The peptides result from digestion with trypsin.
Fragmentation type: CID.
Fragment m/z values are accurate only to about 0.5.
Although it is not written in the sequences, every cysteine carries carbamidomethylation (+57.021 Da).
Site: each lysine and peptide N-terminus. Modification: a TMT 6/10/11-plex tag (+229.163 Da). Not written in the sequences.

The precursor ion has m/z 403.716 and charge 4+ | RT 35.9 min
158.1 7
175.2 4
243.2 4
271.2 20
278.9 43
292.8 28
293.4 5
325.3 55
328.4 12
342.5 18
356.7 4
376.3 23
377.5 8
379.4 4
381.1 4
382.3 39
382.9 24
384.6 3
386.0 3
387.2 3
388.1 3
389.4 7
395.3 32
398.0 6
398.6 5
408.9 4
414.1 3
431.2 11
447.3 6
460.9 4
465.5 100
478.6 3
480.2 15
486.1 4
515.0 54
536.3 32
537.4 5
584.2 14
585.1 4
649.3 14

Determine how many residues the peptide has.
11 residues long.

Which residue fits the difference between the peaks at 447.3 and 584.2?
Taking the difference yields 136.9, in agreement with histidine (H), residue mass 137.1.

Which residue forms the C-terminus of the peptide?
Arginine [R].

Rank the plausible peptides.
1) GCHVLCIRPDR [near certain]

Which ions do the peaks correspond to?
y1-NH3 = 158.1, y1 = 175.2, b3^2 = 292.8, b4^2 = 342.5, y3 = 387.2, y6^2 = 408.9, b2 = 447.3, y7^2 = 465.5, b10^3 = 480.2, y8^2 = 515.0, b3 = 584.2, b3 isotope = 585.1

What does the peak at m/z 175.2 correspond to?
The ion y1 gives the peak at m/z 175.2; it corresponds to the last residue (R), charge 1+.

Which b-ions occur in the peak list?
b2, b3, b4 and b10.